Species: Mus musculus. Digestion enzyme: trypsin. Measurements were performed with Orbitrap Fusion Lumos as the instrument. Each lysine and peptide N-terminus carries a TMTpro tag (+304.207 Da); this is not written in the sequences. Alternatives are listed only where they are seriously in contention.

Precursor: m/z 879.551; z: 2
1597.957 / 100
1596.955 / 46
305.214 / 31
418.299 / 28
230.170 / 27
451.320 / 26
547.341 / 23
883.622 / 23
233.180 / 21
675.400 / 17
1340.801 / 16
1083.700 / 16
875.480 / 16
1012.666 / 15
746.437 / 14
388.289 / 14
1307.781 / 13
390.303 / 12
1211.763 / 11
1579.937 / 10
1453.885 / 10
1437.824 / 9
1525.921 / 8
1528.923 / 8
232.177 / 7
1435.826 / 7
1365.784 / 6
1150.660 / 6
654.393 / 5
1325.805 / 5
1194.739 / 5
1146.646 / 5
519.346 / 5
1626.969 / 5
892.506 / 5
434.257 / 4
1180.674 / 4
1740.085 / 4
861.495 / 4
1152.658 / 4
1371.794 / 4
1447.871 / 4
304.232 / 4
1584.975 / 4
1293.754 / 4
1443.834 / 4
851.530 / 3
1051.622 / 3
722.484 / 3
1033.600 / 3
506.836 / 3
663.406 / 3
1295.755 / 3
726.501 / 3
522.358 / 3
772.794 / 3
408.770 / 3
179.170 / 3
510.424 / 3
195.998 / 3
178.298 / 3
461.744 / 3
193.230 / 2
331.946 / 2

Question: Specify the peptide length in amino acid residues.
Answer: A total of 7 residues.

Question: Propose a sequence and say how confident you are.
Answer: LEQAEKK, 99%

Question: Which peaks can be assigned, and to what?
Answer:
m/z 451.320: y1
m/z 883.622: y2
m/z 1012.666: y3
m/z 1083.700: y4
m/z 1211.763: y5
m/z 1340.801: y6
m/z 418.299: b1
m/z 547.341: b2
m/z 675.400: b3
m/z 746.437: b4
m/z 875.480: b5
m/z 1307.781: b6
m/z 654.393: b6²⁺
m/z 1194.739: y5-NH3
m/z 390.303: a1
m/z 519.346: a2
m/z 305.214: intact tag

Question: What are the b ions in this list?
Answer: b1, b2, b3, b4, b5 and b6.

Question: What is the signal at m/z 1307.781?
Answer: m/z 1307.781: b6, the first 6 residues (LEQAEK), charge 1+.

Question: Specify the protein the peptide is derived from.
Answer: Tropomyosin beta chain (Tpm2, P58774), residues 71 to 77.

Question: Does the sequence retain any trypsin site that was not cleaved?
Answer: Cleavage was missed after K6, for a total of 1.